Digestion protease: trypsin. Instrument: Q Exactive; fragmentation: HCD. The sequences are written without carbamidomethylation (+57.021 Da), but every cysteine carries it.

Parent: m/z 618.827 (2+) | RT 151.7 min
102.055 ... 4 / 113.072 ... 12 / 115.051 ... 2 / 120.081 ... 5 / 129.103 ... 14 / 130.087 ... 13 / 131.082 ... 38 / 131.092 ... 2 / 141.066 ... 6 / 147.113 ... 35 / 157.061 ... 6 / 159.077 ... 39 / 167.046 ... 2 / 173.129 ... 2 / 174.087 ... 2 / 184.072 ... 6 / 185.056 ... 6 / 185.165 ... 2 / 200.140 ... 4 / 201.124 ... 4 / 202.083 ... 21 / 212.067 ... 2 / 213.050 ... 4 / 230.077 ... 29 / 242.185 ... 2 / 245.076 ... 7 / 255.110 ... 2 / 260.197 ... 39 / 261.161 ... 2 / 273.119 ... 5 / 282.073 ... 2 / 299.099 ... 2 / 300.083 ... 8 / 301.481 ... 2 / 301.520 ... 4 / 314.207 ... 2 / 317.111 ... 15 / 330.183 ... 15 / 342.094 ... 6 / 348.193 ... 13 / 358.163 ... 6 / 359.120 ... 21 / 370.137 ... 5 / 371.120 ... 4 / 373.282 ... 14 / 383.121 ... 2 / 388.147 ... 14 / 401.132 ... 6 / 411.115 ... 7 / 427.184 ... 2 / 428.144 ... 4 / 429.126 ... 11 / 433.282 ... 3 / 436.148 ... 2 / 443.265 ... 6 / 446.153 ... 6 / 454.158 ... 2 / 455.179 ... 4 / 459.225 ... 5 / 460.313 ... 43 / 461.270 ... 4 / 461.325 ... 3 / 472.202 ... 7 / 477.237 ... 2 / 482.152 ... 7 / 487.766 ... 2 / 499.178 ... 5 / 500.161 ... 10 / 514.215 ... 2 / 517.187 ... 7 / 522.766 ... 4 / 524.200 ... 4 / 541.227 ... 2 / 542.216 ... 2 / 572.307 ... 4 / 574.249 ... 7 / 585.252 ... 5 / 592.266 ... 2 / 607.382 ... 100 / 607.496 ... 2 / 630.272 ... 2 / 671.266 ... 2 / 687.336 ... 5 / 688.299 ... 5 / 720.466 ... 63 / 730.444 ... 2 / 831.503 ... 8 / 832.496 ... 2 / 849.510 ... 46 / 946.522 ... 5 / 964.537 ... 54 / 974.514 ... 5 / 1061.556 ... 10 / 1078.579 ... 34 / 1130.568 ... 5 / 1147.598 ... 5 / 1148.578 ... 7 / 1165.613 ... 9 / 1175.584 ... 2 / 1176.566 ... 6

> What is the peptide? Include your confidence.
ASNDEIFSILK
Estimated confidence: 99%

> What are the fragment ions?
- 102.055: imm(E)
- 120.081: imm(F)
- 129.103: y1-H2O
- 130.087: y1-NH3
- 131.082: a2
- 131.092: y1-NH3 13C
- 141.066: b2-H2O
- 147.113: y1
- 159.077: b2
- 173.129: int(SI-CO)
- 174.087: int(SN-CO)
- 184.072: int(SN-H2O)
- 201.124: int(SI)
- 202.083: int(SN)
- 230.077: int(ND)
- 242.185: y2-H2O
- 245.076: int(DE)
- 255.110: b3-H2O
- 260.197: y2
- 261.161: int(IF)
- 273.119: b3
- 299.099: int(SND-H2O)
- 314.207: int(SIL)
- 317.111: int(SND)
- 330.183: int(IFS-H2O)
- 348.193: int(IFS)
- 358.163: int(DEI)
- 359.120: int(NDE)
- 370.137: b4-H2O
- 371.120: b4-NH3
- 373.282: y3
- 388.147: b4
- 446.153: int(SNDE)
- 460.313: y4
- 472.202: int(NDEI)
- 477.237: int(EIFS)
- 499.178: b5-H2O
- 500.161: b5-NH3
- 517.187: b5
- 607.382: y5
- 630.272: b6
- 720.466: y6
- 831.503: y7-H2O
- 849.510: y7
- 946.522: y8-H2O
- 964.537: y8
- 1061.556: y9-NH3
- 1078.579: y9
- 1147.598: y10-H2O
- 1148.578: y10-NH3
- 1165.613: y10

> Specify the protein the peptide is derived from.
Nuclear cap-binding protein subunit 1 (NCBP1, Q5ZJZ6, Gallus gallus), residues 514 to 524.

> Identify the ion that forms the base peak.
m/z 607.382 is due to y5, that is, the last 5 residues (FSILK), charge 1+.

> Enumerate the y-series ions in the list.
y1, y2, y3, y4, y5, y6, y7, y8, y9 and y10.

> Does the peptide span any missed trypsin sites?
Zero.